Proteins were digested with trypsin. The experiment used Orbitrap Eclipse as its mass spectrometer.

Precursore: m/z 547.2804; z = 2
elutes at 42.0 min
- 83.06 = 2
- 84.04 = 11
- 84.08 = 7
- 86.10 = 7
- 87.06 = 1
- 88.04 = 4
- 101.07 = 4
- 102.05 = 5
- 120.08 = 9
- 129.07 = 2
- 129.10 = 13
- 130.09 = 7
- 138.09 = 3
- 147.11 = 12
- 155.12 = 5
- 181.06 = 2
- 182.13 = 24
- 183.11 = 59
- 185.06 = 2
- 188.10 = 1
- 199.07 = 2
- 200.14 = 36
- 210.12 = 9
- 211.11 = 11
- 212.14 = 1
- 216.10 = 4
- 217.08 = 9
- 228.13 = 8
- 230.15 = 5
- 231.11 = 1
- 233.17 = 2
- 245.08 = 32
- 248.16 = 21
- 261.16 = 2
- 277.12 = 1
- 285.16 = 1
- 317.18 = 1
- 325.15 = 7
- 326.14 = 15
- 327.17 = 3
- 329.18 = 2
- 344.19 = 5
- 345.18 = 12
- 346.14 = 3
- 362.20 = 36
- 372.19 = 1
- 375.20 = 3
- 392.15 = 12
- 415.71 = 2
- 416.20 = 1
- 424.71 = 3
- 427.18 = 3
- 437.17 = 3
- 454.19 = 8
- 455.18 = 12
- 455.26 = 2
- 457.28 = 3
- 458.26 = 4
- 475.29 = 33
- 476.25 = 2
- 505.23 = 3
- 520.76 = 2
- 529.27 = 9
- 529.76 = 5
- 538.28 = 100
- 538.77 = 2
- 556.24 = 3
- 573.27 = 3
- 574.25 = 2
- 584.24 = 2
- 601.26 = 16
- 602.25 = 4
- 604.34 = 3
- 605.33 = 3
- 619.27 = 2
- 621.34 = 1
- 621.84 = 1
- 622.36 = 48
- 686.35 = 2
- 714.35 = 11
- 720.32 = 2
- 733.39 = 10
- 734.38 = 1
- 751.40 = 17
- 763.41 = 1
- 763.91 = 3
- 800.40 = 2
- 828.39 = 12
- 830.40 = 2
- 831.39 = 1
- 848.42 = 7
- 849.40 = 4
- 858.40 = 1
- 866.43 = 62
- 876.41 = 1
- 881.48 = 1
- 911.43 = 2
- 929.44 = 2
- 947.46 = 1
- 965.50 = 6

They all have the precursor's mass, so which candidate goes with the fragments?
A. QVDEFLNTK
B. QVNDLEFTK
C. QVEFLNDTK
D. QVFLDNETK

A - QVDEFLNTK.

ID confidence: 99%
Peaks accounted for: 84.04 -> imm(E-H2O), 84.08 -> imm(K-NH3), 86.10 -> imm(L/I), 87.06 -> imm(N), 88.04 -> imm(D), 101.07 -> a1, 102.05 -> imm(E), 120.08 -> imm(F), 129.10 -> y1-H2O, 130.09 -> y1-NH3, 147.11 -> y1, 188.10 -> int(NT-CO), 200.14 -> a2, 210.12 -> b2-H2O, 211.11 -> b2-NH3, 216.10 -> int(NT), 217.08 -> int(DE-CO), 228.13 -> b2, 230.15 -> y2-H2O, 233.17 -> int(FL-CO), 245.08 -> int(DE), 248.16 -> y2, 261.16 -> int(FL), 277.12 -> int(EF), 325.15 -> b3-H2O, 326.14 -> b3-NH3, 329.18 -> int(LNT), 344.19 -> y3-H2O, 345.18 -> y3-NH3, 362.20 -> y3, 375.20 -> int(FLN), 392.15 -> int(DEF), 424.71 -> y7-H2O++, 454.19 -> b4-H2O, 455.18 -> b4-NH3, 457.28 -> y4-H2O, 458.26 -> y4-NH3, 475.29 -> y4, 476.25 -> int(FLNT), 505.23 -> int(DEFL), 538.28 -> p-H2O++, 538.77 -> p-NH3++, 601.26 -> b5-H2O, 602.25 -> b5-NH3, 604.34 -> y5-H2O, 605.33 -> y5-NH3, 619.27 -> b5, 622.36 -> y5, 714.35 -> b6-H2O, 733.39 -> y6-H2O, 734.38 -> y6-NH3, 751.40 -> y6, 828.39 -> b7-H2O, 848.42 -> y7-H2O, 849.40 -> y7-NH3, 866.43 -> y7, 929.44 -> b8-H2O, 947.46 -> b8, 965.50 -> y8